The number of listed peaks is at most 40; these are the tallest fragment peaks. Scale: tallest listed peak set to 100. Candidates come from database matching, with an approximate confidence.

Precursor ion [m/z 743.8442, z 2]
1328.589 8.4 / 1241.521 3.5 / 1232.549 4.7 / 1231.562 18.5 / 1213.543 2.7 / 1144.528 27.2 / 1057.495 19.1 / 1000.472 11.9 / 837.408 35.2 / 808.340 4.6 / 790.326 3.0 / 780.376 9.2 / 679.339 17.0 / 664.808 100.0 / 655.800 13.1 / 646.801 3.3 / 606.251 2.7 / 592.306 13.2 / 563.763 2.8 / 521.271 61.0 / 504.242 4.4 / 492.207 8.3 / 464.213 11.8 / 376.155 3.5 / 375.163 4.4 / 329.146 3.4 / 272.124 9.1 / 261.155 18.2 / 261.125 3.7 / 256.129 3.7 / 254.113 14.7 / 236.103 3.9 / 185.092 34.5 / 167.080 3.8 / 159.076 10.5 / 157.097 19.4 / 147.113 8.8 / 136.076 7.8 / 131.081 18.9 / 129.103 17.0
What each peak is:
m/z 664.808: y(13)(2+)
m/z 521.271: y(4)
m/z 837.408: y(8)
m/z 185.092: internal PS
m/z 1144.528: y(11)
m/z 157.097: internal PS-CO
m/z 1057.495: y(10)
m/z 131.081: a(2)
m/z 1231.562: y(12)
m/z 261.155: y(2)
m/z 129.103: y(1)-H2O
m/z 679.339: y(6)
m/z 254.113: internal PSS-H2O
m/z 592.306: y(5)
m/z 655.800: y(13)-H2O(2+)
m/z 1000.472: y(9)
m/z 159.076: b(2)
m/z 272.124: internal PSS
m/z 147.113: y(1)
m/z 492.207: internal PSSGY
m/z 136.076: imm. Y
m/z 808.340: b(9)
m/z 504.242: y(4)-NH3
m/z 375.163: internal PYN
m/z 167.080: internal PS-H2O
m/z 261.125: internal PY
m/z 256.129: b(3)
m/z 329.146: internal PSSG
m/z 563.763: y(11)-H2O(2+)
m/z 1213.543: y(12)-H2O
Suggested sequence: SAPSSGYGTSAPYNK (99%)
Mods: none
Precursor error: +0.2 ppm
Bonds covered: 11 of 14
Protein: RRM domain-containing protein (TRIADDRAFT_51418, B3RIY8)
Residues: 191-205
Stretches of unproven order: S1-A2, G8-T9, P12-Y13

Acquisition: The biological material was derived from Trichoplax sp. H2. The digest was prepared with trypsin. Fragmentation: HCD; instrument: Q Exactive.